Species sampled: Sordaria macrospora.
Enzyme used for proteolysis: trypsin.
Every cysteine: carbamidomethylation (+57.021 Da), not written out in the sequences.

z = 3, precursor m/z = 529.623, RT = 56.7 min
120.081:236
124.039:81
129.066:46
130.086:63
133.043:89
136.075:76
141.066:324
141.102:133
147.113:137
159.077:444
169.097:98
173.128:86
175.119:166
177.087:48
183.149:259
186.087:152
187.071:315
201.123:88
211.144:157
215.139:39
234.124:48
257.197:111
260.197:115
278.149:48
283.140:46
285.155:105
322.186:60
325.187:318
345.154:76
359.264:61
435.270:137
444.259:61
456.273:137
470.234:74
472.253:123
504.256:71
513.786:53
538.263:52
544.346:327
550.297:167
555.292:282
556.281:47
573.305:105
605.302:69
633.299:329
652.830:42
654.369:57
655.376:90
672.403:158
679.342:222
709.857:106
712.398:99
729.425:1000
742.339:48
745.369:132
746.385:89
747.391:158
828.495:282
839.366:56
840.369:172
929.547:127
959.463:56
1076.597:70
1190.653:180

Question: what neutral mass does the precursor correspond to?
Taking the proton mass 1.00728 off the m/z and then multiplying by 3 gives 1585.847 Da.

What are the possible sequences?
1) GEPLNFTVGQGQVIK (confident)

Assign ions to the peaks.
120.08 [imm F] | 130.09 [y_1-NH3] | 147.11 [y_1] | 159.08 [a_2] | 173.13 [internal TV-CO] | 183.15 [internal PL-CO] | 186.09 [internal GQ] | 187.07 [b_2] | 201.12 [internal TV] | 211.14 [internal PL] | 260.20 [y_2] | 285.16 [internal VGQ] | 325.19 [internal PLN] | 359.26 [y_3] | 456.27 [y_9-H2O++] | 472.25 [internal PLNF] | 544.35 [y_5] | 573.31 [internal PLNFT] | 655.38 [y_6-NH3] | 672.40 [y_6] | 712.40 [y_7-NH3] | 729.43 [y_7] | 742.34 [b_7-NH3] | 828.50 [y_8] | 929.55 [y_9] | 1190.65 [y_11]

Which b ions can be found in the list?
b2.

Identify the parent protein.
peptidylprolyl isomerase (SMACR_04446, A0A8S8ZUN0), residues 106 to 120.

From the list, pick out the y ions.
y1, y2, y3, y5, y6, y7, y8, y9 and y11.